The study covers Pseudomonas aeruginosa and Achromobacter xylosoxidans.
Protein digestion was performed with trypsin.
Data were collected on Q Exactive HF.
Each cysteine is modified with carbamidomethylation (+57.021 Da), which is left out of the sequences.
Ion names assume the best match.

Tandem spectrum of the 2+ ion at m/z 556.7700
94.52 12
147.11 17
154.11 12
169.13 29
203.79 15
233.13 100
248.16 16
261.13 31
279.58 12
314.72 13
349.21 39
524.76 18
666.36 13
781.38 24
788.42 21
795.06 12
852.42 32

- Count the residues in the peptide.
  A total of 10 residues.

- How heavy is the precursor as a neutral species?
  1111.525 Da, from (m/z − 1.00728) × 2.

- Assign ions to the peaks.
  y_1 = 147.11, y_2 = 248.16, y_3 = 349.21, y_6 = 666.36, y_7 = 781.38, y_8 = 852.42, b_2 = 261.13, y_8-CH4SO = 788.42, a_2 = 233.13

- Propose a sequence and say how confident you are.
  M[Oxidation]LADM[Oxidation]GITTK
Certainty: firm

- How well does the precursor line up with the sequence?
  Calculated m/z: 556.7699; error: +0.1 ppm.